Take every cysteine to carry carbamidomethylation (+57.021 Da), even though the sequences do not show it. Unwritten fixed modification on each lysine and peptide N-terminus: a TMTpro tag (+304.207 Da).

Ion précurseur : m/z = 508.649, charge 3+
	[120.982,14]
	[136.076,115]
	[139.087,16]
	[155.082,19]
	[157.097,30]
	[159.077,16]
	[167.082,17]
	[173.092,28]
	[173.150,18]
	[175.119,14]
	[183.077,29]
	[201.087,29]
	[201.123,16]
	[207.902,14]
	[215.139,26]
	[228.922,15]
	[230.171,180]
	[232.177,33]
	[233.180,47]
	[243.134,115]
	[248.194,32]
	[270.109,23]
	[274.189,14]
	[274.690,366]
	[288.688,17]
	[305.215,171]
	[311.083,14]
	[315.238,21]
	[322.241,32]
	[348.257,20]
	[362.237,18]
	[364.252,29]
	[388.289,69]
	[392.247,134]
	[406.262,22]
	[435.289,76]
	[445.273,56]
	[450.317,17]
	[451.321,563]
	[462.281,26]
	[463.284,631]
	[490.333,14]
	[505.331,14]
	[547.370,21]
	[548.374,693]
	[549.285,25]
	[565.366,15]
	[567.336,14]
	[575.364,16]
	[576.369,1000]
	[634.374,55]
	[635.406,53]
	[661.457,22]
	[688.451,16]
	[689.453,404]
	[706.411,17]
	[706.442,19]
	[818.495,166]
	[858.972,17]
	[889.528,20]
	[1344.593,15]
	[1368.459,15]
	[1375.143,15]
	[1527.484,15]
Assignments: 451.321 is y1 +K | 548.374 is y2 +P | 274.690 is y2++ | 635.406 is y3 +S | 706.442 is y4 +A | 392.247 is b1 +S | 463.284 is b2 +A | 576.369 is b3 +I | 689.453 is b4 +L | 818.495 is b5 +E | 889.528 is b6 +A | 445.273 is b2-H2O | 364.252 is a1 | 435.289 is a2 | 661.457 is a4 | 159.077 is int. AS | 173.092 is int. EA-CO | 183.077 is int. EA-H2O | 201.087 is int. EA | 215.139 is int. LE-CO | 243.134 is int. LE | 305.215 is whole tag
Proposed peptide: SAILEASPK (confident, 99%)
Modifications: only the fixed ones
Matched intensity: 80%
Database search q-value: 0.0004
Stretches of unproven order: none

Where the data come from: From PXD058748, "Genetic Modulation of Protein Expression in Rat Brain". The origin of the sample is Rattus norvegicus. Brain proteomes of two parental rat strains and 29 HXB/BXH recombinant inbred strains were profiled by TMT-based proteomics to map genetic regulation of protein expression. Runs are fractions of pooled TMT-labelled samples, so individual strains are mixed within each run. The sample: material: whole brain. Enzymatic digestion was performed using trypsin. How were the spectra acquired? On Orbitrap Fusion, using HCD.